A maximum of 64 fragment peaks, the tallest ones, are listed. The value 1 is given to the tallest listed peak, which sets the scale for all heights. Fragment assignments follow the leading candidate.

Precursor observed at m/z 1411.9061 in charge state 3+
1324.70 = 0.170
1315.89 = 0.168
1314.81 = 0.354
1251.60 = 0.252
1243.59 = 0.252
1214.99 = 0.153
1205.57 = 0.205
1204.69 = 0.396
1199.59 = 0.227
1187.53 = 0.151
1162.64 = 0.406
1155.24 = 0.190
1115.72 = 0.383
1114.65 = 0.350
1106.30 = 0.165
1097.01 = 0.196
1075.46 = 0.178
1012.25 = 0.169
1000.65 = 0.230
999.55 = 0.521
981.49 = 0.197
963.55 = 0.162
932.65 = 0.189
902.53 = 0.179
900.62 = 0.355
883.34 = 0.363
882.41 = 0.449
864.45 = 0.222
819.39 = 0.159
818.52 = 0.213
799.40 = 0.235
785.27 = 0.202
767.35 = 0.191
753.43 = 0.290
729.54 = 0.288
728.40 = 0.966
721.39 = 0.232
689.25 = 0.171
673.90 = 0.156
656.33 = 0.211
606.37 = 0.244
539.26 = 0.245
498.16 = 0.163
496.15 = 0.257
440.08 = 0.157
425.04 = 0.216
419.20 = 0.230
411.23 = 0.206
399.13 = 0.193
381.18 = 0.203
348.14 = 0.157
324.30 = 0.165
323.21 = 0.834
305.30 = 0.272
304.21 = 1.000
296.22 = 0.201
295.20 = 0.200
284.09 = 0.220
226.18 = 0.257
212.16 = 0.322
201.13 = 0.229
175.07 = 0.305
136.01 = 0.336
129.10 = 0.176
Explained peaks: -
Match: not identified

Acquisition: Origin (species): Mus musculus. The experiment used Orbitrap Fusion Lumos as its mass spectrometer. Fragment m/z values are accurate only to about 0.5.